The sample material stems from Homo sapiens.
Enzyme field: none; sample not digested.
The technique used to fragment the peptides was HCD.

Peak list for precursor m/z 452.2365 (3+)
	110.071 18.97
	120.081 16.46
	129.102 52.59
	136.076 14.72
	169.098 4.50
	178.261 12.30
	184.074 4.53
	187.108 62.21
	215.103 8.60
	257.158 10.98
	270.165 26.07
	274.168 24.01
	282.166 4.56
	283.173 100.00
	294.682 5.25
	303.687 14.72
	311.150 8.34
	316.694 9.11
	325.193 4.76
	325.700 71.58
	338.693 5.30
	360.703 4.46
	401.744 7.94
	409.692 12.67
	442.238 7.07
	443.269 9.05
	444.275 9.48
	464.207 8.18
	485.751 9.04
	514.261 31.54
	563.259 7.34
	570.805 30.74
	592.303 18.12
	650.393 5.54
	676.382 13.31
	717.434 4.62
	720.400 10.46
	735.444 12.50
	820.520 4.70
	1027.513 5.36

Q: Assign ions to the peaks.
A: imm(Y) = 136.08, a2 = 187.11, b2 = 215.10, y5^2 = 360.70, y6^2 = 442.24, y3 = 464.21, y7^2 = 485.75, y8^2 = 514.26, y9^2 = 570.81, y4 = 592.30, y5 = 720.40, y8 = 1027.51

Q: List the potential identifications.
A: DVIGSYKKWCR - almost certain

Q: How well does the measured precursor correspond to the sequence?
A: Using the theoretical m/z of 452.2361, one obtains an error of +1.0 ppm.

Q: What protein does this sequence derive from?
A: Necdin (NDN, Q99608), residues 127 to 137.

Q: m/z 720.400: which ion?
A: At m/z 720.400 the ion is y5, which denotes the last 5 residues (KKWCR), charge 1+.

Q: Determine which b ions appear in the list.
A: b2.